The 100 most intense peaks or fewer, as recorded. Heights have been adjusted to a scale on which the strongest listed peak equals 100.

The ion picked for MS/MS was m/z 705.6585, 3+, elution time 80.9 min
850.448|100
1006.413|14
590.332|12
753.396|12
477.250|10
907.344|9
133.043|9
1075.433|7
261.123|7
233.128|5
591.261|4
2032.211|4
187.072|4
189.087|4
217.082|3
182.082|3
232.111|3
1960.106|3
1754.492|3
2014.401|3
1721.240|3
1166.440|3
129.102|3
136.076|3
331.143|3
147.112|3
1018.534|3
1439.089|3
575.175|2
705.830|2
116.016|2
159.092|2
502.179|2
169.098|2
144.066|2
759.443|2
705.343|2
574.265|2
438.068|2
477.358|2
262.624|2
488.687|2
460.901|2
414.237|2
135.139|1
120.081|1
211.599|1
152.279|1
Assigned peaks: 147.11: y1 +K, 477.25: y4 +GC[+57.0215]I, 590.33: y5 +L, 753.40: y6 +Y, 850.45: y7 +P, 217.08: b2 +DT, 907.34: b8, 1006.41: b9 +V, 1166.44: b10 +C[+57.0215], 129.10: y1-H2O, 575.18: b5-H2O, 189.09: a2, 187.07: GE internal, 233.13: PY-CO internal, 261.12: PY internal, 331.14: LGC[+57.0215] internal, 414.24: KGEV internal, 591.26: PYLGC[+57.0215] internal, 133.04: immonium C(cam), 136.08: immonium Y
What it could be:
  DTDC[+57.0215]TKGEVC[+57.0215]VPYLGC[+57.0215]IK [very high]
Modifications: carbamidomethylation on C4, carbamidomethylation on C10 and carbamidomethylation on C16 | Formula: C88H143N23O31S3 | Error: +2.6 ppm | Bonds covered: 9 of 17 | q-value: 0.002 | From protein: Uncharacterized protein LOC100577054 isoform X1 (LOC100577054, A0A7M7L6C1) | Protein positions: 68-85 | Species: Apis mellifera | Precursor neutral mass: 2113.954 Da | Order taken from the database: D1-T2, D3-E8, G15-I17

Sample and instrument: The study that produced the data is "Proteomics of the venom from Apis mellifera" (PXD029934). The sample was sourced from Apis mellifera. Conditions of this sample: material: crude venom. Proteins were proteolysed with trypsin. Data were collected on Q Exactive HF-X.